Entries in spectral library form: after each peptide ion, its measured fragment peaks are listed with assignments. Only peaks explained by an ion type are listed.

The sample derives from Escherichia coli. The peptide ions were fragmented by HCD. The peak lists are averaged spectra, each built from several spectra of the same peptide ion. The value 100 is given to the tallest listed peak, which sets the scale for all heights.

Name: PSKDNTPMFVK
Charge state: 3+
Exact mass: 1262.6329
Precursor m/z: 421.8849
104.054 11 "imm(M)"
120.082 46 "imm(F)"
129.103 100 "y1-H2O"
130.087 34 "y1-NH3"
147.114 43 "y1"
157.098 10 "b3++"
246.182 12 "y2"
263.120 6 "b5-NH3++"
311.177 23 "y5++"
313.152 9 "b6-H2O++"
313.188 7 "b3"
313.645 7 "b6-NH3++"
376.171 23 "internal-PMF"
393.252 15 "y3"
415.884 7 "prec-H2O+++"
428.214 9 "b4"
475.240 9 "internal-PMFV"
501.226 7 "b9-NH3++"
524.295 14 "y4"
621.346 42 "y5"
622.341 14 "y5 isotope"
Confidence: near certain

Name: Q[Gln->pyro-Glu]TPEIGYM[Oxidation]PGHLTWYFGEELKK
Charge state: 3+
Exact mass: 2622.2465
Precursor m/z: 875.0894
110.071 13 "imm(H)"
120.081 22 "imm(F)"
129.102 37 "y1-H2O"
130.086 6 "y1-NH3"
136.076 13 "imm(Y)"
147.113 10 "y1"
159.091 7 "imm(W)"
193.097 4 "internal-GY-CO"
199.108 29 "internal-TP"
221.091 4 "internal-GY"
227.102 100 "internal-PE"
242.186 6 "internal-LK"
257.196 4 "y2-H2O"
275.207 13 "y2"
292.129 19 "b3-H2O"
310.139 18 "b3"
316.113 5 "internal-GEE"
340.187 11 "internal-PEI"
368.127 6 "internal-GYM[Oxidation]"
388.292 7 "y3"
397.209 7 "internal-PEIG"
405.224 5 "internal-PGHL"
411.188 10 "a4"
421.169 6 "b4-H2O"
439.181 35 "b4"
506.266 6 "internal-PGHLT"
524.270 6 "a5"
552.265 6 "b5"
609.289 6 "b6"
703.397 11 "y6"
775.902 4 "y12++"
804.402 6 "y20+++"
804.726 4 "y20+++ isotope"
843.933 7 "y14-H2O++"
850.466 11 "y7"
852.938 26 "y14++"
855.399 4 "b8-CH4SO"
894.454 4 "y15-CH4SO++"
894.959 6 "y15-CH4SO++ isotope"
926.454 6 "y15++"
926.959 10 "y15++ isotope"
1004.502 21 "y17-CH4SO++"
1013.533 12 "y8"
1036.501 24 "y17++"
1061.044 7 "y18-CH4SO++"
1093.036 9 "y18++"
1199.609 11 "y9"
1300.657 19 "y10"
1413.740 10 "y11"
1704.874 7 "y14"
Confidence: near certain

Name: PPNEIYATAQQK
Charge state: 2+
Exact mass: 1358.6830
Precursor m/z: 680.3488
101.071 47 "imm(Q)"
102.055 13 "imm(E)"
129.102 100 "y1-H2O"
130.087 44 "y1-NH3"
136.076 50 "imm(Y)"
147.113 56 "y1"
257.161 24 "y2-H2O"
258.145 41 "y2-NH3"
275.171 15 "y2"
309.156 15 "b3"
341.146 46 "internal-PNE"
385.220 12 "y3-H2O"
386.204 19 "y3-NH3"
410.206 15 "a4"
438.198 45 "b4"
454.230 12 "internal-PNEI"
474.268 10 "y4"
523.290 15 "a5"
551.284 32 "b5"
575.316 12 "y5"
631.821 14 "y11++"
646.355 15 "y6"
671.835 29 "prec-NH3++"
714.346 18 "b6"
785.383 18 "b7"
809.419 24 "y7"
868.419 18 "b8-H2O"
886.431 15 "b8"
1085.515 10 "b10"
Confidence: near certain